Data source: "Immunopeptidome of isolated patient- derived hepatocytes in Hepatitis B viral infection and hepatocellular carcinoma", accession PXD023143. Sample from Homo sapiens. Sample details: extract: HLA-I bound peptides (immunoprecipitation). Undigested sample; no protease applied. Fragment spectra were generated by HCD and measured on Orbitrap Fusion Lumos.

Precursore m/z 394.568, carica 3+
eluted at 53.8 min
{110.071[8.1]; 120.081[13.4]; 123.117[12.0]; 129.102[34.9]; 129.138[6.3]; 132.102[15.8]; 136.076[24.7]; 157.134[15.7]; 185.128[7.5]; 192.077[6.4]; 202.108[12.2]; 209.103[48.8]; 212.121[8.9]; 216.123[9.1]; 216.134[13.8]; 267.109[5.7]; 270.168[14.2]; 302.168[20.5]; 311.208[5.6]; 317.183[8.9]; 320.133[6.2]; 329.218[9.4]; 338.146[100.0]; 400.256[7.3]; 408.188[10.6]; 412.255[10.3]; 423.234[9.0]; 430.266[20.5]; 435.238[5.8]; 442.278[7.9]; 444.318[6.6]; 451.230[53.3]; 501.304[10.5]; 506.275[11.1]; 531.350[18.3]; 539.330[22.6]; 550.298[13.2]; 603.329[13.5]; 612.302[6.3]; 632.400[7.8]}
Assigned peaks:
338.146: b3
451.230: b4
209.103: b2
430.266: internal TSKI
531.350: y5
132.102: y1
216.134: internal SK
550.298: b5
329.218: internal SKI
423.234: a4
317.183: internal TSK
110.071: H immonium
632.400: y6
185.128: y2-H2O
400.256: internal SKIA
444.318: y4
320.133: b3-H2O
267.109: internal HE
311.208: internal SKI-H2O
Plausible peptides:
1) AHELVTSKIAL (99%)
Modified residues: none; Matched intensity: 57%; Cleavages seen: 7 of 10